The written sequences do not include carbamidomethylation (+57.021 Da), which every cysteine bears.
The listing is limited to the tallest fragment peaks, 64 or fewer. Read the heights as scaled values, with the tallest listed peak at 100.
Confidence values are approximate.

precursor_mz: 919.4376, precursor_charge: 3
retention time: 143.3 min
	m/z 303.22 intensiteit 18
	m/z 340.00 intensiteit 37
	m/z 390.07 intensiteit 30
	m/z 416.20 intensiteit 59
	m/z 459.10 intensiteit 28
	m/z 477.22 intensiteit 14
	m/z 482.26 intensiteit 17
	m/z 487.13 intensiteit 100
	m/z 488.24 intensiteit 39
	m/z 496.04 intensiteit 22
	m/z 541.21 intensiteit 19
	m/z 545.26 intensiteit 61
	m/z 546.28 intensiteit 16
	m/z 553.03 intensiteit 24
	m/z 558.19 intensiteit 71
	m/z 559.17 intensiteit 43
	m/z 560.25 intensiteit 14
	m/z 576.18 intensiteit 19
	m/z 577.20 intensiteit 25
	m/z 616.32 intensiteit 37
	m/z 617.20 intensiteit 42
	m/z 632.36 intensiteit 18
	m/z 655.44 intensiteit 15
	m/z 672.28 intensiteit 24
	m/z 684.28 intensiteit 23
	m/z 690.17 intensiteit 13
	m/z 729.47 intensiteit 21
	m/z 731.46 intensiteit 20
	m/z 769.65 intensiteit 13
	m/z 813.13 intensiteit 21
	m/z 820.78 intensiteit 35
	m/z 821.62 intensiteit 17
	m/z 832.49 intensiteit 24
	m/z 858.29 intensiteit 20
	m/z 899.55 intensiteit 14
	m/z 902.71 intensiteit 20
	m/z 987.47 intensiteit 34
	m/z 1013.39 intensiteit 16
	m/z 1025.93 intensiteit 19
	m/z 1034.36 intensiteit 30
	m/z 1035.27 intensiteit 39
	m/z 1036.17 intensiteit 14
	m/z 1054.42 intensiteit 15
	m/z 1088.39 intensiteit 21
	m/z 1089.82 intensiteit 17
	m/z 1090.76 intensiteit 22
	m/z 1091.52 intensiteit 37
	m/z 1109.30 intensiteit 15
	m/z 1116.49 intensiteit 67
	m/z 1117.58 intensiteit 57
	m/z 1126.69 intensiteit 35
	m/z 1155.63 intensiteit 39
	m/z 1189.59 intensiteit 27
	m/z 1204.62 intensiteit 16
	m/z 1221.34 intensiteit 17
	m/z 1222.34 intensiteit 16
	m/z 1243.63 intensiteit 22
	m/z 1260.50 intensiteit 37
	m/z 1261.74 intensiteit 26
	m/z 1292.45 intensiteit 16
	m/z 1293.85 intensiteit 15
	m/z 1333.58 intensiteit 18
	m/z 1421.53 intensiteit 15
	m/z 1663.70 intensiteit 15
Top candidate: ENNFALPAVNCVGTDSINAVLETAAK with a calcium ion in place of two protons (+37.947 Da) (unlocalised) [40%]
Marked peaks:
ion	m/z
y4+	390.07
y9++	459.10
a4+	477.22
b4-H2O+	487.13
b4-H2O+ isotope	488.24
b5-H2O+	558.19
b5+	576.18
y6+	632.36
b6-NH3+	672.28
y7+	731.46
b15++	820.78
y9-NH3+	899.55
b19++	1013.39
y20++	1034.36
y21++	1091.52
y11+	1116.49
y11+ isotope	1117.58
y22++	1126.69

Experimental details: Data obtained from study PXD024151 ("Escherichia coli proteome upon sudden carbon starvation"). The origin of the sample is Escherichia coli. Recorded for this sample: material: cells. The proteins had been digested by trypsin. Instrument: LTQ Orbitrap Elite; fragmentation: CID. Fragment tolerance: 0.5 m/z.